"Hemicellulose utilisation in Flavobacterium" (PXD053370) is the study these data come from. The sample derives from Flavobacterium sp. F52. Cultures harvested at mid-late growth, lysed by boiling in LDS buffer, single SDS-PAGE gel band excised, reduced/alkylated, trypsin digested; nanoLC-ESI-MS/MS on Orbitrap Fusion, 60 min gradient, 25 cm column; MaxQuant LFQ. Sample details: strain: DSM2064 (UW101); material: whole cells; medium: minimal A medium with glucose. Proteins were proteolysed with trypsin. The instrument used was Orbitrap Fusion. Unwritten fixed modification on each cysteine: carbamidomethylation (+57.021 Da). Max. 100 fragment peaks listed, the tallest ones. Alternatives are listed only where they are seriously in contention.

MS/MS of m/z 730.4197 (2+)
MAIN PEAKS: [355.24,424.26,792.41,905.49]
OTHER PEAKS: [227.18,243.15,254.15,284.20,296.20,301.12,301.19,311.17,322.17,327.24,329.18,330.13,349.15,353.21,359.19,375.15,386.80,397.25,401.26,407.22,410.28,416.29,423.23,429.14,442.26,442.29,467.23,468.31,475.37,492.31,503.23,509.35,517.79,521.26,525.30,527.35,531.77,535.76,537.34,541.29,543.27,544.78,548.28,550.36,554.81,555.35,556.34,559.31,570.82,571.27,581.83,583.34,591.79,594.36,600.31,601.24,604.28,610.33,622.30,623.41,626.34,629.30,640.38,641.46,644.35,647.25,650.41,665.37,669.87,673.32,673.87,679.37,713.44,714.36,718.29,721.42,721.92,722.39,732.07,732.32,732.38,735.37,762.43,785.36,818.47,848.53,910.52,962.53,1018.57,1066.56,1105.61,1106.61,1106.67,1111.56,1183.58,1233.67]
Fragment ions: [(521.26, "y5"), (622.30, "y6 +T"), (735.37, "y7 +L"), (792.41, "y8 +G"), (905.49, "y9 +I"), (1018.57, "y10 +I"), (1105.61, "y11 +S"), (1233.67, "y13 +GA"), (673.87, "y14++ +L"), (284.20, "b3 +LLG"), (355.24, "b4 +A"), (442.26, "b5 +S"), (555.35, "b6 +I"), (329.18, "y3-H2O"), (359.19, "y7-H2O++"), (665.37, "y14-NH3++"), (424.26, "b5-H2O"), (537.34, "b6-H2O"), (650.41, "b7-H2O"), (327.24, "a4"), (527.35, "a6"), (721.42, "parent-H2O++"), (721.92, "parent-NH3++"), (375.15, "int. SSAE"), (1106.61, "y11 iso1")]
Possible peptides:
1) LLGASIIGLTSSAEK	almost certain
PTMs: none | Elemental formula: C64H114N16O22 | Calculated mass: 1458.8294 Da | Intensity explained: 51% | Cleavages seen: 10 of 14 | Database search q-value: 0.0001 | Residues whose order the peaks leave open: S11-K15